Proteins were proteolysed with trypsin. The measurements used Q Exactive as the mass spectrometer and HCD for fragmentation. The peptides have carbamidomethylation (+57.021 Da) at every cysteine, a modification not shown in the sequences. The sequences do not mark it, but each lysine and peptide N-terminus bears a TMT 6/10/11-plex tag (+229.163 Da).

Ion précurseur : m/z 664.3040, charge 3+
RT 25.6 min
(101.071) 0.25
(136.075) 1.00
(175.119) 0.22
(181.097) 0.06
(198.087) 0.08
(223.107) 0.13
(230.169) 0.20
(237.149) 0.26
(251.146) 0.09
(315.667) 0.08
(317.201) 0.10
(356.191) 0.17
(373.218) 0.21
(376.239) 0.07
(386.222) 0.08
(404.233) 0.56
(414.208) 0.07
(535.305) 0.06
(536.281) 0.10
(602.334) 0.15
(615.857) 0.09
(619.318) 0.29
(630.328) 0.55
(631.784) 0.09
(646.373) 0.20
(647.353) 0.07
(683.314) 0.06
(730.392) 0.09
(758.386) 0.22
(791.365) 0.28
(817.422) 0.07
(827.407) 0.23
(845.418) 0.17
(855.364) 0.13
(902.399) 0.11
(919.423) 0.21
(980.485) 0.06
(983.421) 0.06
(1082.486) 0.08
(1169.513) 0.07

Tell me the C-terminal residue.
The residue is arginine (R).

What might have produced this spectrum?
SSPEQSYQGDM(ox)YPTR
Conf.: 99%
Also possible: none found

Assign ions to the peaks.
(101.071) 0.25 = immonium Q
(136.075) 1.00 = immonium Y
(175.119) 0.22 = y1
(181.097) 0.06 = unassigned
(198.087) 0.08 = unassigned
(223.107) 0.13 = unassigned
(230.169) 0.20 = cleaved tag
(237.149) 0.26 = unassigned
(251.146) 0.09 = unassigned
(315.667) 0.08 = unassigned
(317.201) 0.10 = b1
(356.191) 0.17 = y3-NH3
(373.218) 0.21 = y3
(376.239) 0.07 = a2
(386.222) 0.08 = b2-H2O
(404.233) 0.56 = b2
(414.208) 0.07 = unassigned
(535.305) 0.06 = unassigned
(536.281) 0.10 = y4
(602.334) 0.15 = a4
(615.857) 0.09 = unassigned
(619.318) 0.29 = y5-CH4SO
(630.328) 0.55 = b4
(631.784) 0.09 = unassigned
(646.373) 0.20 = unassigned
(647.353) 0.07 = unassigned
(683.314) 0.06 = y5
(730.392) 0.09 = a5
(758.386) 0.22 = b5
(791.365) 0.28 = y7-CH4SO
(817.422) 0.07 = a6
(827.407) 0.23 = b6-H2O
(845.418) 0.17 = b6
(855.364) 0.13 = y7
(902.399) 0.11 = unassigned
(919.423) 0.21 = y8-CH4SO
(980.485) 0.06 = unassigned
(983.421) 0.06 = y8
(1082.486) 0.08 = y9-CH4SO
(1169.513) 0.07 = y10-CH4SO

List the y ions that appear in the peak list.
y1, y3, y4, y5, y7 and y8.

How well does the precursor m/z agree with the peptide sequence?
Referenced to the computed m/z of 664.3053, the error is -2.0 ppm.

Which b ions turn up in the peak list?
b1, b2, b4, b5 and b6.